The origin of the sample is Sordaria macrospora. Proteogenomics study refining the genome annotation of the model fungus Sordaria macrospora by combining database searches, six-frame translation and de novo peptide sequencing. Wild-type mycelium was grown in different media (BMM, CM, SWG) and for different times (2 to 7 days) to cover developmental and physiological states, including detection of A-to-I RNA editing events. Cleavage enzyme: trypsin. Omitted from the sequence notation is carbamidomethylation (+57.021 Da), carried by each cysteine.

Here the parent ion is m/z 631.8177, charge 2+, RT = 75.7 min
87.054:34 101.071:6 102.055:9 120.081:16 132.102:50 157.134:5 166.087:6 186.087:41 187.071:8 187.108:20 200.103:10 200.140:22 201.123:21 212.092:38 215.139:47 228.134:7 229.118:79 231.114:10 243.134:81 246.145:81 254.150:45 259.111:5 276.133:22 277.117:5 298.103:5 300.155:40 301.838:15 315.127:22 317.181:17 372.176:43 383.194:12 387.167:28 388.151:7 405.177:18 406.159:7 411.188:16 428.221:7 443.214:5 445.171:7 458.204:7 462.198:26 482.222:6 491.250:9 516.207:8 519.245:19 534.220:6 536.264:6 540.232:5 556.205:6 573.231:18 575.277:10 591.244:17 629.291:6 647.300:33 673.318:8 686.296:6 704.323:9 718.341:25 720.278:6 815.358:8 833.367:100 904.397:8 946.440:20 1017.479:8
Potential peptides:
1. LEEFQADIANI - high
Mass error: +1.4 ppm | Explained intensity: 71% | Bonds covered: 9 of 10 | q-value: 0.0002 | Organism: Sordaria macrospora | Precursor neutral mass: 1261.621 Da | Residues whose order the peaks leave open: L1-E2
Peak annotations: 87.054 (N immonium), 101.071 (Q immonium), 102.055 (E immonium), 120.081 (F immonium), 132.102 (y1), 186.087 (int(AN)), 187.071 (int(AD)), 200.103 (int(QA)), 215.139 (a2), 228.134 (y2-H2O), 229.118 (y2-NH3), 243.134 (b2), 246.145 (y2), 276.133 (int(FQ)), 277.117 (int(EF)), 300.155 (y3-NH3), 315.127 (int(QAD)), 317.181 (y3), 372.176 (b3), 387.167 (int(EFQ-H2O)), 388.151 (int(EEF-H2O)), 405.177 (int(EFQ)), 406.159 (int(EEF)), 462.198 (int(FQAD)), 491.250 (a4), 519.245 (b4), 534.220 (int(EEFQ)), 629.291 (b5-H2O), 647.300 (b5), 718.341 (b6), 815.358 (b7-H2O), 833.367 (b7), 1017.479 (b9)